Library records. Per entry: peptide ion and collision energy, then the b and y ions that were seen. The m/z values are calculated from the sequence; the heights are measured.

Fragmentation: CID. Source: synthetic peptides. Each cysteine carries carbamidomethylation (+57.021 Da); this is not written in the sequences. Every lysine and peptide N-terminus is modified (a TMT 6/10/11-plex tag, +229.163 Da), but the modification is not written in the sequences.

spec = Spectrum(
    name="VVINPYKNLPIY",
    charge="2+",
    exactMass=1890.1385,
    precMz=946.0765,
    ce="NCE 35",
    mz_array=[329.239,392.218,428.307,541.391,636.908,655.434,693.929,732.427,750.471,752.487,798.997,855.540,915.550,976.603,1139.666,1236.719,1272.808,1350.762,1386.851,1463.846,1499.935,1562.914],
    intensity_array=[7,2,12,11,10,16,34,2,100,2,5,21,3,3,1,18,2,10,3,5,9,5],
    assignment=["b1","y3","b2","b3","b7++","b4","b8++","y10++","b9++","b5","b10++","b11++","b6","y6","y7","y8","b7","y9","b8","y10","b9","y11"]
)

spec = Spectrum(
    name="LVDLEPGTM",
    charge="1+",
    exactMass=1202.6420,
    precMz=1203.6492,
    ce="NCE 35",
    mz_array=[343.254,442.323,557.350,670.434,799.476,896.529,953.551,1054.598],
    intensity_array=[1,4,35,18,100,3,3,9],
    assignment=["b1","b2","b3","b4","b5","b6","b7","b8"]
)

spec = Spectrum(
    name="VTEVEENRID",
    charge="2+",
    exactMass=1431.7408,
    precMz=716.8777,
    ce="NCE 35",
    mz_array=[329.239,403.230,430.286,517.273,559.329,593.817,646.315,650.359,658.397,775.358,787.440,874.427,916.482,1003.469,1030.525,1104.517],
    intensity_array=[8,1,6,23,18,100,12,39,14,4,25,12,28,4,4,20],
    assignment=["b1","y3","b2","y4","b3","b8++","y5","b9++","b4","y6","b5","y7","b6","y8","b7","y9"]
)

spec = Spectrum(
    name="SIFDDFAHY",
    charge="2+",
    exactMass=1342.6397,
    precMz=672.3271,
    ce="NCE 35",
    mz_array=[317.202,319.140,390.177,430.286,537.246,577.355,581.790,652.273,692.382,807.409,914.368,954.477,1025.514],
    intensity_array=[1,23,4,3,14,2,61,11,22,43,1,20,100],
    assignment=["b1","y2","y3","b2","y4","b3","b8++","y5","b4","b5","y7","b6","b7"]
)

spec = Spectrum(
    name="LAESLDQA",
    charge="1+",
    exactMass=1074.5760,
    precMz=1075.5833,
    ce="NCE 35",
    mz_array=[343.254,414.291,543.334,630.366,743.450,858.477,986.536],
    intensity_array=[4,5,13,15,15,100,42],
    assignment=["b1","b2","b3","b4","b5","b6","b7"]
)

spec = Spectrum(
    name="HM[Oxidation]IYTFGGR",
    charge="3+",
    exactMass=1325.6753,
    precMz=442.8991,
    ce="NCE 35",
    mz_array=[175.119,184.118,218.619,232.140,257.636,269.143,289.162,314.178,350.674,367.229,395.710,407.216,436.230,480.734,514.265,519.768,537.278,548.278,576.789,627.349,700.341,790.412,813.425],
    intensity_array=[8,2,2,2,50,5,21,92,7,27,50,2,33,13,25,2,100,2,21,22,59,3,5],
    assignment=["y1","b1++","y4++","y2","b2++","y5++","y3","b3++","y6++","b1","b4++","y7++","y4","y8++","b2","b6++","y5","b7++","b8++","b3","y6","b4","y7"]
)

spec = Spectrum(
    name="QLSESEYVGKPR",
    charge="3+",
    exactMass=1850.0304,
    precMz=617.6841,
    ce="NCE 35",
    mz_array=[272.172,343.729,358.229,393.263,471.313,474.795,539.316,558.345,582.832,629.430,647.354,686.451,687.387,690.870,747.412,774.419,785.519,790.440,838.967,903.462,948.583,1066.525,1165.594,1222.615],
    intensity_array=[8,4,14,6,9,100,3,6,60,2,4,15,31,20,35,5,7,46,16,35,4,9,2,1],
    assignment=["y2","y4++","b1","y5++","b2","y6++","y7++","b3","y8++","y3","y9++","y4","b4","y10++","y11++","b5","y5","b10++","b11++","b6","y6","b7","b8","b9"]
)

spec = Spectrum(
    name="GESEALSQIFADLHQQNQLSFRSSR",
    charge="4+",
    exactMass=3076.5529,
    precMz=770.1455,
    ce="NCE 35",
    mz_array=[450.901,490.767,496.587,503.266,534.282,547.789,596.303,611.818,632.309,645.326,652.353,675.847,683.020,703.346,725.707,739.385,744.377,754.717,792.412,800.919,816.430,852.469,858.432,864.444,888.116,893.951,903.462,910.466,928.473,931.130,967.485,968.488,980.527,992.502,1024.027,1031.521,1049.524,1088.056,1113.553,1131.572,1144.605,1362.710,1477.737,1590.821],
    intensity_array=[1,2,1,1,6,3,2,6,12,18,2,15,12,46,16,3,22,24,4,13,22,2,21,8,3,31,6,3,5,2,100,24,2,2,30,16,2,15,2,17,5,1,1,1],
    assignment=["y11+++","y8++","y12+++","b3","y13+++","y9++","y15+++","y10++","b4","y16+++","y5","y11++","y17+++","b5","y18+++","y6","y12++","y19+++","y20+++","y13++","b6","y7","y14++","b14++","y23+++","y15++","b7","b22+++","b15++","y24+++","y16++","b24+++","y8","b16++","y17++","b8","b17++","y18++","b18++","y19++","b9","b11","b12","b13"]
)